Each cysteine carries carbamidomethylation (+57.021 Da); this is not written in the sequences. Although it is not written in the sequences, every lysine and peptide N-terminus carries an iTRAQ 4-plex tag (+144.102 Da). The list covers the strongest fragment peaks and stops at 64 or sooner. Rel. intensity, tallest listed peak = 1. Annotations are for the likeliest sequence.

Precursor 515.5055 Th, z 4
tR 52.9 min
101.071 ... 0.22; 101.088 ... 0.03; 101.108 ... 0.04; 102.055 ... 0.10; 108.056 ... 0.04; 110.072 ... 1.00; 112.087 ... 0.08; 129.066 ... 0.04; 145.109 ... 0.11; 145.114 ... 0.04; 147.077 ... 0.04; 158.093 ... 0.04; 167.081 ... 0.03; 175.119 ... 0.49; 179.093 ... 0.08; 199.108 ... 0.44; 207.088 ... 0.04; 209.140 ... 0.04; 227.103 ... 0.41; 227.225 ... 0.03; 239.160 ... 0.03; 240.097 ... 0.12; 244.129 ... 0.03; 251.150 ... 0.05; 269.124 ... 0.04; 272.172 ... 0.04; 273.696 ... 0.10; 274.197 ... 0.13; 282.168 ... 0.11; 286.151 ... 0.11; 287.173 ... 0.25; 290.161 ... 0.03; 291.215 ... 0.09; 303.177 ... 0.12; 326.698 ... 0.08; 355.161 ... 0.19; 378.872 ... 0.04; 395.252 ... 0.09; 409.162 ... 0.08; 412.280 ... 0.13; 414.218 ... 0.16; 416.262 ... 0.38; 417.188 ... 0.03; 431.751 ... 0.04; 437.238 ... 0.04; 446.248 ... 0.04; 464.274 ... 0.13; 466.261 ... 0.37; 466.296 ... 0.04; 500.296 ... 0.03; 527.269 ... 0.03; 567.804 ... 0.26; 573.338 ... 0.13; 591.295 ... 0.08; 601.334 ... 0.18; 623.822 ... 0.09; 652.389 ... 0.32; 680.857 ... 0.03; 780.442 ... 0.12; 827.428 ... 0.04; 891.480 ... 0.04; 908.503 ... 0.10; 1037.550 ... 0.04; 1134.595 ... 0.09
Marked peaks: 175.119: y1 +R, 303.177: y2 +Q, 416.262: y3 +I, 652.389: y5 +HV, 326.698: y5 2+, 780.442: y6 +Q, 908.503: y7 +Q, 1037.550: y8 +E, 1134.595: y9 +P, 567.804: y9 2+, 378.872: y9 3+, 680.857: y11 2+ +PE, 282.168: b1 +H, 395.252: b2 +L, 158.093: y1-NH3, 286.151: y2-NH3, 891.480: y7-NH3, 446.248: y7-NH3 2+, 464.274: b3-H3PO4, 601.334: b4-H3PO4, 827.428: b6-H3PO4, 414.218: b6-H3PO4 2+, 527.269: b8-H3PO4 2+, 591.295: b9-H3PO4 2+, 199.108: int. PE-CO, 227.103: int. PE, 355.161: int. PEQ, 101.071: imm Q, 102.055: imm E, 110.072: imm H, 112.087: imm R-NH3, 145.109: tag ion
Interpretation: HLS[Phospho]HPEPEQQHVIQR
P(correct): 99%
Competing matches: nothing close
Elemental formula: C83[13C]3H136N28[15N]O28P
Calculated mass: 2057.9918 Da
Share of listed intensity explained: 71%
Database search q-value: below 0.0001
From protein: Apoptotic chromatin condensation inducer in the nucleus (Acin1, Q9JIX8)
Residues: 708-722
Precursor neutral mass: 2057.993 Da
Order taken from the database: S3-H4, P5-E6, H11-V12

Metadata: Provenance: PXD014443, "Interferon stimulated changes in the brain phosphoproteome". Material from Mus musculus was analysed. The study asks how type I interferon (IFN-α) changes protein phosphorylation in the brain. Primary mouse microglia and astrocytes were treated with IFN-α for 0, 5, 15 and 30 min, and cerebella of transgenic GIFN39 mice with brain-targeted IFN-α production were compared with wild-type mice. Conditions were multiplexed with isobaric labels, and peptides were split into phospho-enriched and non-phosphorylated populations with HILIC fractionation. Sample details: material: primary astrocytes; extract: singly phosphorylated peptides; fraction: 2. Digestion of the proteins employed trypsin. Instrument | Q Exactive.